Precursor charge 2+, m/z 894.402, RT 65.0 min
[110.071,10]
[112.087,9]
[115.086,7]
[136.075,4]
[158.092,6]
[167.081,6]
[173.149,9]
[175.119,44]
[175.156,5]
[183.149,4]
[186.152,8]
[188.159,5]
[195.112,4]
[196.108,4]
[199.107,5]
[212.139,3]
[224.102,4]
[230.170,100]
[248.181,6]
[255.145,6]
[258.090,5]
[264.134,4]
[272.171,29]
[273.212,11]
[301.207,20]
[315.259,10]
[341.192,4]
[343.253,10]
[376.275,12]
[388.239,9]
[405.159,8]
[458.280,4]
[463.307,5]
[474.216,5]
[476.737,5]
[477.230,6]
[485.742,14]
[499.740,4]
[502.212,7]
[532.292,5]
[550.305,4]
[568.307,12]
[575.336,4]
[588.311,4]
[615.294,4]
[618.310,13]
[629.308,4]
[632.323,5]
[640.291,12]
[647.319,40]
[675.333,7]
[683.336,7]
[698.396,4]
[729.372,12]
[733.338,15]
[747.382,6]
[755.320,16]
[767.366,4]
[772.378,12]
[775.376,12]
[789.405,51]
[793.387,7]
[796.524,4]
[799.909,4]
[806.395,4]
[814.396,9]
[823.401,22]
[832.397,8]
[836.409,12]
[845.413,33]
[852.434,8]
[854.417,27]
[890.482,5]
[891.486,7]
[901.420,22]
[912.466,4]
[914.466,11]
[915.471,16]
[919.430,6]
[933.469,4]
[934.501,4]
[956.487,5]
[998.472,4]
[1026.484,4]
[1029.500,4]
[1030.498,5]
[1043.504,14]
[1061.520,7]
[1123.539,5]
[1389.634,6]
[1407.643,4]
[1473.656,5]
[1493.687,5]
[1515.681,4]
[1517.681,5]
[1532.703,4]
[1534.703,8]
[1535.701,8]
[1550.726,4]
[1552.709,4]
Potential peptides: {"(tmt)-ASSGDQGS(ph)PPC(cam)FLR": "firm"}
Modifications: a TMT 6/10/11-plex tag on the N-terminus, phosphorylation on S8 and carbamidomethylation on C11; Chemical formula: C69[13C]4H116N20[15N]O27PS; Explained intensity: 44%; Bond coverage: 8 of 13; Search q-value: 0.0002; Protein's organism: Homo sapiens; Neutral mass: 1786.789 Da; Order not shown by the fragments: S3-G4, P9-L13
What each peak is:
mz,ion
175.12,y1
789.41,y6
301.21,b1
388.24,b2
532.29,b4
647.32,b5
775.38,b6
832.40,b7
158.09,y1-17
675.33,y5-17
772.38,y6-17
1043.50,y9-98
629.31,b5-18
901.42,b8-98
998.47,b9-98
273.21,a1
747.38,a6
845.41,parent-98^2
405.16,PC(cam)F internal
502.21,PPC(cam)F internal
615.29,PPC(cam)FL internal
112.09,immonium R-17
230.17,intact tag

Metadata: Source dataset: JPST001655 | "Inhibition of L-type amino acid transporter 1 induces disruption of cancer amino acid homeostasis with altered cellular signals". The origin of the sample is Homo sapiens. The sample: material: biliary tract cancer cells; strain: KKU-100; time: 15 min; extract: Fe(III)-IMAC phosphopeptide enrichment. Protein cleavage by trypsin. Mass spectrometer: Q Exactive.